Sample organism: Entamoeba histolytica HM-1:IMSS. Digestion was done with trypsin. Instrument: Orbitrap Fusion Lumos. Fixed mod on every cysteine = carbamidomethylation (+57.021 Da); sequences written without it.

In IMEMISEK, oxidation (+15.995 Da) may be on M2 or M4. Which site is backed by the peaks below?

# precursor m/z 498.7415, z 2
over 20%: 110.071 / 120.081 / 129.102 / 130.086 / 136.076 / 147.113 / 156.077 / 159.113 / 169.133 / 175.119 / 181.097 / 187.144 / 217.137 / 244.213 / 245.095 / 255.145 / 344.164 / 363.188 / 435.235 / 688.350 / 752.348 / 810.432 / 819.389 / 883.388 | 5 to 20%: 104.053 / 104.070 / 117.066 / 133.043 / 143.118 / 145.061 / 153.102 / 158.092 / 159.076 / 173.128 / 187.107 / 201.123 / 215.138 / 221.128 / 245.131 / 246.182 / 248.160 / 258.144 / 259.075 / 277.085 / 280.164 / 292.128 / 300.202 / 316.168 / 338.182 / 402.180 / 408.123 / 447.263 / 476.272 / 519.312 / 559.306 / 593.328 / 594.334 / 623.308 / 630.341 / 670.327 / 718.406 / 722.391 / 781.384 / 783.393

The residue carrying it is M4: IMEM[+15.9949]ISEK. Supporting ion data: b2 at 245.131, y5 at 623.308 and y6 at 752.348. Fit: M4, not M2.

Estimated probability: 0.99
Fragment assignments: y1 = 147.11, y3 = 363.19, y4 = 476.27, y5 = 623.31, y6 = 752.35, y7 = 883.39, b2 = 245.13, y1-H2O = 129.10, y1-NH3 = 130.09, y2-H2O = 258.14, y5-CH4SO = 559.31, y6-CH4SO = 688.35, y7-CH4SO = 819.39, a2 = 217.14, int. MEM[+15.9949] = 408.12, M immonium = 104.05